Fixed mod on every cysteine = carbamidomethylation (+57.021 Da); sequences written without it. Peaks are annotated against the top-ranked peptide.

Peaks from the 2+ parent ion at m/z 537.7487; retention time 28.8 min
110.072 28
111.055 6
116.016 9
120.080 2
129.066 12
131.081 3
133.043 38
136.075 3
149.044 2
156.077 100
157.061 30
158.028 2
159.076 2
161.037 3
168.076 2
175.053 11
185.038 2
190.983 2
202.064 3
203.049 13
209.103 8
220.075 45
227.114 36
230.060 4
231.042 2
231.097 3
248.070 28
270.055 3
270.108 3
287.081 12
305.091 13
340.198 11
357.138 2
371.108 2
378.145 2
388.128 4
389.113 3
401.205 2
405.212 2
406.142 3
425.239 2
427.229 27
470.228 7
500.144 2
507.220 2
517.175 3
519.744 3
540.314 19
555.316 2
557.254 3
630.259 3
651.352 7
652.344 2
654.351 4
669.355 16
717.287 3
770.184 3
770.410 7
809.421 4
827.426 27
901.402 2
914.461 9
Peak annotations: 156.08 is y1, 227.11 is y2, 340.20 is y3, 427.23 is y4, 540.31 is y5, 669.36 is y6, 770.41 is y7, 827.43 is y8, 914.46 is y9, 248.07 is b2, 305.09 is b3, 406.14 is b4, 209.10 is y2-H2O, 651.35 is y6-H2O, 809.42 is y8-H2O, 405.21 is y8-H2O 2+, 230.06 is b2-H2O, 287.08 is b3-H2O, 388.13 is b4-H2O, 517.18 is b5-H2O, 630.26 is b6-H2O, 717.29 is b7-H2O, 901.40 is b9-H2O, 133.04 is a1, 220.08 is a2, 378.15 is a4, 131.08 is int(GT-CO), 159.08 is int(GT), 231.10 is int(TE), 401.21 is int(GTEL), 110.07 is imm. H
Candidates, best first:
* CSGTELSLAH: 99%
Molecular formula: C43H71N13O17S
Calculated monoisotopic mass: 1073.4812 Da
Explained intensity: 76%
Backbone bonds with an ion: 9 of 9
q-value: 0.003
Cleavage: one end was not made by the enzyme

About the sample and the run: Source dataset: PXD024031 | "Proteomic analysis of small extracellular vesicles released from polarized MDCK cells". The sample was prepared from Canis lupus familiaris. The sample: strain: MDCK; material: small extracellular vesicles (100,000 g pellet) from conditioned medium; medium: culture medium without fetal bovine serum. The sample was digested using trypsin. Data were collected on Q Exactive.